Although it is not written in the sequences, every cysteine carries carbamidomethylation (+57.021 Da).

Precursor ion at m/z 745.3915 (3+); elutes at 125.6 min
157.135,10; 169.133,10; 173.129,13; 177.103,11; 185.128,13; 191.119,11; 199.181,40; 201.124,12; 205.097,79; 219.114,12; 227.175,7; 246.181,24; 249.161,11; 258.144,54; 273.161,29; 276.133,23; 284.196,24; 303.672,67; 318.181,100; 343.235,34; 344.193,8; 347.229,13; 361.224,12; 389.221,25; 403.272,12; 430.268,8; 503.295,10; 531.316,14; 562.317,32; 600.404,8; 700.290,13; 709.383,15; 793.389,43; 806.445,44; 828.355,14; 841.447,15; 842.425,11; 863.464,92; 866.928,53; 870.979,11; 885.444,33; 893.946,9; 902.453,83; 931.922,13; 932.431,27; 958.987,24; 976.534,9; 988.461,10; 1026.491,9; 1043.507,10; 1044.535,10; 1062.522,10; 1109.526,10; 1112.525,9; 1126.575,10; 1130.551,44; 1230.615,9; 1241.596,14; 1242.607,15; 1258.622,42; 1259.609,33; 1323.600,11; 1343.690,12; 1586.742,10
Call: FGLIAFGSSLDQIGPFSQTVK plus a sodium ion in place of a proton (+21.982 Da), site not determined (0.90)
Source protein: Glutamyl-tRNA(Gln) amidotransferase subunit A (gatA, Q8DSG5) | Residues: 199-219
Marked peaks: b3 at 318.181, y8 at 863.464, y17(2+) at 902.453, b2 at 205.097, y16(2+) at 866.928, y7 at 806.445, b11 at 1130.551, y15(2+) at 793.389, b12 at 1258.622, LI-CO internal at 199.181, y5 at 562.317, IAFG internal at 389.221, y2 at 246.181, GLI internal at 284.196, y18(2+) at 958.987, AFG internal at 276.133, y11 13C at 1242.607, y6 at 709.383, y11 at 1241.596, y3 at 347.229, SL-CO internal at 173.129, IA internal at 185.128, SL internal at 201.124, AF internal at 219.114, a2 at 177.103, AF-CO internal at 191.119, IA-CO internal at 157.135, b11-H2O at 1112.525, y9 at 976.534, a12 at 1230.615, y17-NH3(2+) at 893.946, LI internal at 227.175

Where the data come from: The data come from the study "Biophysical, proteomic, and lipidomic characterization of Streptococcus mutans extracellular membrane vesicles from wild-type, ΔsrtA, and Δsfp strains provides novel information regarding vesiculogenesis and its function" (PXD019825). The biological source of the sample is Streptococcus mutans serotype C. Experimental condition: material: cytoplasmic membrane; medium: Terleckyj defined medium; genotype: wild type. Enzymatic digestion was performed using trypsin. The experiment used Q Exactive HF as its mass spectrometer.